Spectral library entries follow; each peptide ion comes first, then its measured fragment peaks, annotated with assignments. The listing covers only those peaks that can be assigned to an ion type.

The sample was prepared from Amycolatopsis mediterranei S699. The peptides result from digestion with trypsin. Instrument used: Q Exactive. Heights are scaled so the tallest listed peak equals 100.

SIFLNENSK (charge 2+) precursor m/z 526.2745
• 851.420 = 3 [y7]
• 704.356 = 4 [b6]
• 591.272 = 11 [y5]
• 477.227 = 3 [y4]
• 459.219 = 1 [y4-H2O]
• 348.188 = 8 [b3]
• 261.160 = 4 [internal IF]
• 244.092 = 4 [internal NE]
• 234.144 = 3 [y2]
• 233.164 = 12 [internal IF-CO]
• 228.134 = 7 [internal LN]
• 201.123 = 21 [b2]
• 173.128 = 100 [a2]
• 147.113 = 3 [y1]
• 129.102 = 8 [y1-H2O]
• 120.081 = 33 [immonium F]
• 87.056 = 6 [immonium N]
• 86.097 = 33 [immonium L/I]
• 84.081 = 4 [immonium K-NH3]
Posterior probability: 99%

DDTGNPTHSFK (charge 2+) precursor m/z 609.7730
• 887.433 = 30 [y8]
• 830.411 = 22 [y7]
• 716.373 = 100 [y6]
• 698.358 = 7 [y6-H2O]
• 619.316 = 6 [y5]
• 601.264 = 6 [precursor-NH3^2+]
• 552.255 = 8 [y10^2+]
• 518.269 = 16 [y4]
• 494.745 = 19 [y9^2+]
• 486.232 = 6 [y9-NH3^2+]
• 389.128 = 6 [b4]
• 381.212 = 18 [y3]
• 371.120 = 11 [b4-H2O]
• 332.108 = 10 [b3]
• 314.097 = 6 [b3-H2O]
• 273.117 = 7 [internal TGN]
• 231.060 = 42 [b2]
• 203.066 = 22 [a2]
• 147.112 = 31 [y1]
• 130.086 = 7 [y1-NH3]
• 129.102 = 33 [y1-H2O]
Posterior probability: 99%

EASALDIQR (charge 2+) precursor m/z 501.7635
• 802.439 = 59 [y7]
• 715.404 = 26 [y6]
• 644.371 = 72 [y5]
• 531.287 = 100 [y4]
• 416.260 = 50 [y3]
• 341.145 = 23 [b4-H2O]
• 303.176 = 14 [y2]
• 270.107 = 30 [b3-H2O]
• 201.086 = 15 [b2]
• 183.076 = 19 [b2-H2O]
• 175.118 = 82 [y1]
• 173.092 = 43 [a2]
• 102.055 = 14 [a1]
• 101.071 = 40 [immonium Q]
• 86.097 = 64 [immonium L/I]
• 84.045 = 21 [immonium E-H2O]
Posterior probability: 99%

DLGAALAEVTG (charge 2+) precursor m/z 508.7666
• 741.385 = 9 [b8]
• 723.378 = 7 [b8-H2O]
• 612.330 = 12 [b7]
• 428.216 = 8 [b5]
• 313.185 = 6 [internal LGAA]
• 229.118 = 35 [b2]
• 201.123 = 100 [a2]
• 201.087 = 7 [internal AE]
• 177.086 = 73 [y2]
• 159.076 = 6 [y2-H2O]
• 102.055 = 8 [immonium E]
• 86.097 = 96 [immonium L/I]
• 84.045 = 6 [immonium E-H2O]
• 74.060 = 50 [immonium T]
• 72.081 = 58 [immonium V]
Posterior probability: 99%